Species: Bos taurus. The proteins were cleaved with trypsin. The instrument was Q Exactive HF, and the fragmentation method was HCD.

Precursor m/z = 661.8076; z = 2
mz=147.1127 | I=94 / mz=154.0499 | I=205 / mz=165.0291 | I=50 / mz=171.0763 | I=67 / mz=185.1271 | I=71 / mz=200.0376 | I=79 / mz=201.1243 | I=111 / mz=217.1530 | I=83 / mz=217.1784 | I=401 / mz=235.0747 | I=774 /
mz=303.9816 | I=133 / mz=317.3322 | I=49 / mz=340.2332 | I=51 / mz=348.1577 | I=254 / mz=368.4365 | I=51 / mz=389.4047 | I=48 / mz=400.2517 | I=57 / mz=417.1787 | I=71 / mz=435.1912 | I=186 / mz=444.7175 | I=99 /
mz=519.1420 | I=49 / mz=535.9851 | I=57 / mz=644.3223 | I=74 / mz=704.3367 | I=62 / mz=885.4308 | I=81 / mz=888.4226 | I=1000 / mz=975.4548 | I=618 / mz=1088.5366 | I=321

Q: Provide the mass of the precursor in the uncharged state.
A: 1321.601 Da, from (m/z − 1.00728) × 2.

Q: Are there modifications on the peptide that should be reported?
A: Yes. To be listed: oxidation on M2 and carbamidomethylation on C9.

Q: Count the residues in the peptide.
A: 13 residues.

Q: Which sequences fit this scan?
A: SM(+15.99)ISPSGSC(+57.02)GPVK
Certainty: 99%

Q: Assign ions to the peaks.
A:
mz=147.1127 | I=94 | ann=y1 / mz=154.0499 | I=205 | ann=? / mz=165.0291 | I=50 | ann=? / mz=171.0763 | I=67 | ann=b2-CH4SO / mz=185.1271 | I=71 | ann=? / mz=200.0376 | I=79 | ann=? / mz=201.1243 | I=111 | ann=int. IS / mz=217.1530 | I=83 | ann=? / mz=217.1784 | I=401 | ann=? / mz=235.0747 | I=774 | ann=b2 /
mz=303.9816 | I=133 | ann=? / mz=317.3322 | I=49 | ann=? / mz=340.2332 | I=51 | ann=? / mz=348.1577 | I=254 | ann=b3 / mz=368.4365 | I=51 | ann=? / mz=389.4047 | I=48 | ann=? / mz=400.2517 | I=57 | ann=y4 / mz=417.1787 | I=71 | ann=b4-H2O / mz=435.1912 | I=186 | ann=b4 / mz=444.7175 | I=99 | ann=y9 2+ /
mz=519.1420 | I=49 | ann=? / mz=535.9851 | I=57 | ann=? / mz=644.3223 | I=74 | ann=? / mz=704.3367 | I=62 | ann=y7 / mz=885.4308 | I=81 | ann=? / mz=888.4226 | I=1000 | ann=y9 / mz=975.4548 | I=618 | ann=y10 / mz=1088.5366 | I=321 | ann=y11

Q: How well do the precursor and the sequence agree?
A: The calculated value is m/z 661.8076, and the resulting error is 0.0 ppm.

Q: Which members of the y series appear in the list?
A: y1, y4, y7, y9, y10 and y11.

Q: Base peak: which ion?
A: m/z 888.4226 corresponds to y9, i.e. the last 9 residues (PSGSCGPVK), charge 1+.